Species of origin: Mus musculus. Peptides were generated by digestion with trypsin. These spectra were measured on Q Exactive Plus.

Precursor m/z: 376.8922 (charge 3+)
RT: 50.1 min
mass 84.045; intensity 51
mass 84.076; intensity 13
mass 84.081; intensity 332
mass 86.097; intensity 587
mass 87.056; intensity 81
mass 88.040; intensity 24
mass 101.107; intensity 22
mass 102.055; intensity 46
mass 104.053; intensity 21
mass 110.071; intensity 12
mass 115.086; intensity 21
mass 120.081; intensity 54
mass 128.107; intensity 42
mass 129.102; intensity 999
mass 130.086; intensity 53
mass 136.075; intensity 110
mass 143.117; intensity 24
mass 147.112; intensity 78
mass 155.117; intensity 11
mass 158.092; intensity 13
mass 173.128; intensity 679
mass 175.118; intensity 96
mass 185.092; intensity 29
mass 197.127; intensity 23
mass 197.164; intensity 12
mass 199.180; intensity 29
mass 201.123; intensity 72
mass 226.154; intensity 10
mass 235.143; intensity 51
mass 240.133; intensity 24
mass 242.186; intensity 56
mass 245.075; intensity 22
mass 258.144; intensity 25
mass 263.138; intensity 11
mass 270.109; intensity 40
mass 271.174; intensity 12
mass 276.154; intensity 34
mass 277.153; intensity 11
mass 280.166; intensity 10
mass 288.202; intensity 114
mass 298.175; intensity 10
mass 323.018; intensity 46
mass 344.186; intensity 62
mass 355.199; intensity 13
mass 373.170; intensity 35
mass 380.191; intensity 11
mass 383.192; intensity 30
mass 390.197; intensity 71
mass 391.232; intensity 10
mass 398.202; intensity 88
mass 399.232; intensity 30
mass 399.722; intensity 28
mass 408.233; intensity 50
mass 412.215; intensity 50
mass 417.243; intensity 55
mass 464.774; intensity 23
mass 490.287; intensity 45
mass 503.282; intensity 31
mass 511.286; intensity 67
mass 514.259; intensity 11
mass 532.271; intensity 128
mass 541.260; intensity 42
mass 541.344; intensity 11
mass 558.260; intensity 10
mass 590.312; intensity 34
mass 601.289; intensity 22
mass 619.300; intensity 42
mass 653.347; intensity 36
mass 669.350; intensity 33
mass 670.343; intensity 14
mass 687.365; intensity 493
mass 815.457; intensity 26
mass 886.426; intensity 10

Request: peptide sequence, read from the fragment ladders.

Precursor (3+) at m/z 376.8922: neutral mass 1127.655 Da.

y fragments, read from the C-terminus, starting with one water and one proton (19.018):
y1 147.112: +128.094 = K
y2 276.154: +129.042 = E
y3 390.197: +114.043 = N
y4 503.282: +113.085 = L/I
y5 590.312: +87.030 = S
y6 687.365: +97.053 = P
y7 815.457: +128.092 = K
Delta (MH+ - last y): 313.21 = residues not identified by this step

Sequence with mass gaps: [gap 313.21]KPSLNEK. L = Leu or Ile.

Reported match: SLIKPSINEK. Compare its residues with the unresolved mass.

Gap 313.21 -> SLI (313.200)
Its calculated mass is 1127.655 Da, and the precursor gives 1127.655.

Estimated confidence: 0.99
Peak identities: [(84.05, "immonium E-H2O"), (84.08, "immonium K-NH3"), (86.10, "immonium L/I"), (87.06, "immonium N"), (101.11, "immonium K"), (102.06, "immonium E"), (129.10, "y1-H2O"), (130.09, "y1-NH3"), (147.11, "y1"), (173.13, "a2"), (185.09, "PS internal"), (201.12, "b2"), (226.15, "KP internal"), (242.19, "IK internal"), (258.14, "y2-H2O"), (276.15, "y2"), (280.17, "PSI-H2O internal"), (298.18, "PSI internal"), (344.19, "y6 2+"), (373.17, "y3-NH3"), (390.20, "y3"), (399.23, "y7-H2O 2+"), (399.72, "y7-NH3 2+"), (408.23, "y7 2+"), (412.22, "PSIN internal"), (464.77, "y8 2+"), (503.28, "y4"), (541.26, "PSINE internal"), (590.31, "y5"), (669.35, "y6-H2O"), (670.34, "y6-NH3"), (687.37, "y6"), (815.46, "y7")]